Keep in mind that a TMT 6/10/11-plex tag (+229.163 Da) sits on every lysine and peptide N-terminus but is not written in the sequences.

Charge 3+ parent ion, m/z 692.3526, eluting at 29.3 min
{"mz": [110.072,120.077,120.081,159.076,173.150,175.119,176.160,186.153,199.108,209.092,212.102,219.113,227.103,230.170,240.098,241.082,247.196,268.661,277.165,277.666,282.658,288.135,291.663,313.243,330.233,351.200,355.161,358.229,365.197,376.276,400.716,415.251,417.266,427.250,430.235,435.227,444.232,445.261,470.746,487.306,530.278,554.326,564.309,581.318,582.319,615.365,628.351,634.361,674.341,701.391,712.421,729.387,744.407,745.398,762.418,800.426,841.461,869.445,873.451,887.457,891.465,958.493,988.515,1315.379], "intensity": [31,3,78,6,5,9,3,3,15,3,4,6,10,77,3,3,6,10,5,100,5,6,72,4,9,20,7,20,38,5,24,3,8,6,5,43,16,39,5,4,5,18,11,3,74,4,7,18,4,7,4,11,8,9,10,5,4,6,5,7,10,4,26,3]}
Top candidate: QSHFASAEPEQKEE
How sure: 99%
Also possible: none found
Modified residues: only the fixed ones
Theoretical neutral mass: 2074.0373 Da
Mass error: -0.6 ppm
Intensity explained: 77%
Backbone bonds with an ion: 11 of 13
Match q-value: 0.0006
Observed mass: 2074.036 Da
Residues whose order the peaks leave open: K12-E14
Identified fragments: {"y(3)": 634.361, "y(4)": 762.418, "y(5)": 891.465, "y(6)": 988.515, "b(1)": 358.229, "b(2)": 445.261, "b(3)": 582.319, "b(3)(2+)": 291.663, "b(4)": 729.387, "b(4)(2+)": 365.197, "b(5)": 800.426, "b(5)(2+)": 400.716, "b(6)": 887.457, "b(6)(2+)": 444.232, "b(7)": 958.493, "y(4)-H2O": 744.407, "y(4)-NH3": 745.398, "y(5)-H2O": 873.451, "b(2)-H2O": 427.250, "b(3)-H2O": 564.309, "b(3)-H2O(2+)": 282.658, "b(6)-H2O": 869.445, "b(6)-H2O(2+)": 435.227, "b(7)-H2O(2+)": 470.746, "a(1)": 330.233, "a(2)": 417.266, "a(3)": 554.326, "a(4)": 701.391, "internal AS": 159.076, "internal EP-CO": 199.108, "internal EP-H2O": 209.092, "internal FA": 219.113, "internal EP": 227.103, "internal PEQ": 355.161, "internal KE": 487.306, "internal EQK": 615.365, "internal PEQK": 712.421, "internal PEQKE": 841.461, "immonium H": 110.072, "immonium F": 120.081, "intact tag": 230.170}

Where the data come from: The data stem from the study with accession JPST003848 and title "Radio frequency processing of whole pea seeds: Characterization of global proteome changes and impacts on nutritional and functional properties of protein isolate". Sample source (organism): Lathyrus oleraceus subsp. oleraceus. Sample details: material: seed protein isolate. enzyme=trypsin. How were the spectra acquired? On Q Exactive, using HCD.